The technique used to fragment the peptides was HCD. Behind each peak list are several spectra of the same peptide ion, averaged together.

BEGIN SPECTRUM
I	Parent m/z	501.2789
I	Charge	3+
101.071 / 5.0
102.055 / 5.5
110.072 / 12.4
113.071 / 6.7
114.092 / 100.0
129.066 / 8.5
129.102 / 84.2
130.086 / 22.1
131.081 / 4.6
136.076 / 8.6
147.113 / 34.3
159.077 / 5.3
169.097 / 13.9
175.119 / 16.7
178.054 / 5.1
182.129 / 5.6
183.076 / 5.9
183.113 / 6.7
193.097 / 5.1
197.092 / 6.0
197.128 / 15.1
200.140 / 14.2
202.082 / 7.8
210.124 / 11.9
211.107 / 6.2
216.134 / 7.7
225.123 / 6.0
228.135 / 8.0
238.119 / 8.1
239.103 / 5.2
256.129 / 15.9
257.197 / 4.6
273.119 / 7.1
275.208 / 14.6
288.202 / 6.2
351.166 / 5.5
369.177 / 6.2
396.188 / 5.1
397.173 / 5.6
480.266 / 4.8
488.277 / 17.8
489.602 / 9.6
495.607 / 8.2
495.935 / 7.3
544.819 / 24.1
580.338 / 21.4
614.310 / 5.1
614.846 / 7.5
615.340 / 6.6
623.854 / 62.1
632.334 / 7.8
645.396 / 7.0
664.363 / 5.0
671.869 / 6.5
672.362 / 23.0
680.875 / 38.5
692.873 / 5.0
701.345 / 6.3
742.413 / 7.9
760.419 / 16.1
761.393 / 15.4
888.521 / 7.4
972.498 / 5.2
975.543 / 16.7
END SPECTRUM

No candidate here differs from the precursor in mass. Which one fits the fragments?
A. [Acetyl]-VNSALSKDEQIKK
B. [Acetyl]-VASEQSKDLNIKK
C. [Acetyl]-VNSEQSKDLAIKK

Select A ([Acetyl]-VNSALSKDEQIKK). Series b and y, matched ions: 14 for A, 4 for B and 7 for C.

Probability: 0.99
Explained peaks: 101.071 Imm-Q, 102.055 Imm-E, 114.092 a1, 129.102 y1-H2O, 130.086 y1-NH3, 131.081 int SA-CO, 147.113 y1, 159.077 int SA, 202.082 int NS, 216.134 int SK, 228.135 a2, 238.119 b2-H2O, 239.103 b2-NH3, 256.129 b2, 257.197 y2-H2O, 273.119 int NSA, 275.208 y2, 396.188 b4-H2O, 397.173 b4-NH3, 488.277 y8 2+, 495.607 precursor-NH3 3+, 495.935 precursor-NH3 3+ isotope, 544.819 y9 2+, 580.338 y10 2+, 614.310 b6, 614.846 y11-H2O 2+, 615.340 y11-NH3 2+, 623.854 y11 2+, 645.396 y5, 671.869 y12-H2O 2+, 672.362 y12-NH3 2+, 680.875 y12 2+, 742.413 b7, 760.419 y6, 888.521 y7, 975.543 y8